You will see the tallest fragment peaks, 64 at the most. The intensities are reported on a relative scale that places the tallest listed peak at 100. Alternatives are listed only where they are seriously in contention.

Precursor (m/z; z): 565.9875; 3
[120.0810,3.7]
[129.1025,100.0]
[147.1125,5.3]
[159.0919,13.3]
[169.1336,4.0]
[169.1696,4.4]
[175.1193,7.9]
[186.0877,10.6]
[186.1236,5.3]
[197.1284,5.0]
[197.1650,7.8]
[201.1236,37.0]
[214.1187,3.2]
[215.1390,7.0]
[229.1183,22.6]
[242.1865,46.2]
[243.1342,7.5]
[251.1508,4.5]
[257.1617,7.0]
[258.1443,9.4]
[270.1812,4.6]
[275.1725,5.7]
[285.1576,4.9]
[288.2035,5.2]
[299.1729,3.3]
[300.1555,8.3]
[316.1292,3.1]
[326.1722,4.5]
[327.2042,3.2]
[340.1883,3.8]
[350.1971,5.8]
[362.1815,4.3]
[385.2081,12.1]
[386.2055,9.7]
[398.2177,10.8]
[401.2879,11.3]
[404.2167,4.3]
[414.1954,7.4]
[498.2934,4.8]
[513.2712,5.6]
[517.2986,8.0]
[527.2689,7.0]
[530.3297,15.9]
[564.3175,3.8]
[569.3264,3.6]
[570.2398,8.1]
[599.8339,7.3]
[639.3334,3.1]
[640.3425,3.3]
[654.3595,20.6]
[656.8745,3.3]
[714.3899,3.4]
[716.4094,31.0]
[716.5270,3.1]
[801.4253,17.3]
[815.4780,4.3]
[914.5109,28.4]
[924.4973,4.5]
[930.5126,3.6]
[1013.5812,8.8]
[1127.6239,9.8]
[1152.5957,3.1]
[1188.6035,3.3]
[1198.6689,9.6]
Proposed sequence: [Carbamidomethyl]-VLDIANVLFHLEQK - 0.70 or other - 0.30
Fragment matches:
[120.0810,3.7] = imm. F
[129.1025,100.0] = a1
[147.1125,5.3] = y1
[159.0919,13.3] = unassigned
[169.1336,4.0] = unassigned
[169.1696,4.4] = unassigned
[175.1193,7.9] = unassigned
[186.0877,10.6] = int AN
[186.1236,5.3] = int NV-28
[197.1284,5.0] = unassigned
[197.1650,7.8] = unassigned
[201.1236,37.0] = int LD-28
[214.1187,3.2] = int NV
[215.1390,7.0] = int LE-28
[229.1183,22.6] = int LD
[242.1865,46.2] = a2
[243.1342,7.5] = int LE
[251.1508,4.5] = int HL
[257.1617,7.0] = y2-18
[258.1443,9.4] = y2-17
[270.1812,4.6] = b2
[275.1725,5.7] = y2
[285.1576,4.9] = int ANV
[288.2035,5.2] = unassigned
[299.1729,3.3] = int IAN
[300.1555,8.3] = int DIA
[316.1292,3.1] = unassigned
[326.1722,4.5] = unassigned
[327.2042,3.2] = int NVL
[340.1883,3.8] = unassigned
[350.1971,5.8] = unassigned
[362.1815,4.3] = unassigned
[385.2081,12.1] = b3
[386.2055,9.7] = y3-18
[398.2177,10.8] = int LFH
[401.2879,11.3] = unassigned
[404.2167,4.3] = y3
[414.1954,7.4] = unassigned
[498.2934,4.8] = b4
[513.2712,5.6] = unassigned
[517.2986,8.0] = y4
[527.2689,7.0] = unassigned
[530.3297,15.9] = unassigned
[564.3175,3.8] = y9^2+
[569.3264,3.6] = b5
[570.2398,8.1] = unassigned
[599.8339,7.3] = y10^2+
[639.3334,3.1] = unassigned
[640.3425,3.3] = unassigned
[654.3595,20.6] = y5
[656.8745,3.3] = unassigned
[714.3899,3.4] = unassigned
[716.4094,31.0] = unassigned
[716.5270,3.1] = unassigned
[801.4253,17.3] = y6
[815.4780,4.3] = unassigned
[914.5109,28.4] = y7
[924.4973,4.5] = unassigned
[930.5126,3.6] = unassigned
[1013.5812,8.8] = y8
[1127.6239,9.8] = y9
[1152.5957,3.1] = unassigned
[1188.6035,3.3] = unassigned
[1198.6689,9.6] = y10

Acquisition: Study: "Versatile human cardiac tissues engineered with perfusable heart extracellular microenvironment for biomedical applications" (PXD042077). Sample origin: Sus scrofa domesticus. Sample details: material: decellularized heart extracellular matrix hydrogel. Digestion protease: trypsin. Mass spectrometer Q Exactive HF, fragmentation HCD.